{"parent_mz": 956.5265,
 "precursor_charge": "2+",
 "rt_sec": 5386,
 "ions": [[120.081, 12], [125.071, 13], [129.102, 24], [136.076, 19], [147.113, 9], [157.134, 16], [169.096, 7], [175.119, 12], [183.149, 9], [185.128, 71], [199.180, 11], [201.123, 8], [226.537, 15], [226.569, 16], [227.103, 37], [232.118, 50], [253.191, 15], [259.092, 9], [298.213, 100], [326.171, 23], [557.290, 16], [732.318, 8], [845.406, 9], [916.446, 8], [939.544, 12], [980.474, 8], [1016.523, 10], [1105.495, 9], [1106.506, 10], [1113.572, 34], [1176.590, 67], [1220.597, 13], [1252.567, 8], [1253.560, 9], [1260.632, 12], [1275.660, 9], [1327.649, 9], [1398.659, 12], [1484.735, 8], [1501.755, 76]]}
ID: AIIIPEVPVNYEELANK (high)
Modifications: none
Formula: C88H142N20O27
Monoisotopic mass: 1911.0353 Da
Matched intensity: 61%
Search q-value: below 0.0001
Source protein: ATP-dependent 6-phosphofructokinase (pfkA, H9UET0)
Protein's organism: Fervidobacterium pennivorans
Matched peaks:
y1+ 147.113
y8+ 980.474
y10+ 1176.590
y11+ 1275.660
y13+ 1501.755
b2+ 185.128
b3+ 298.213
y1-H2O+ 129.102
y5-NH3+ 557.290
y13-NH3+ 1484.735
a2+ 157.134
int(PE) 227.103
int(EE) 259.092
int(PEV) 326.171
int(PVNYEE) 732.318
Imm-Y 136.076

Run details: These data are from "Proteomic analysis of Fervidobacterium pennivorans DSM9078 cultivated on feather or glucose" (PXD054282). This sample is of Fervidobacterium pennivorans DSM 9078 origin. Recorded for this sample: strain: DSM 9078; genome: CP003260. Digest: trypsin. Note that the instrument was Orbitrap Exploris 480.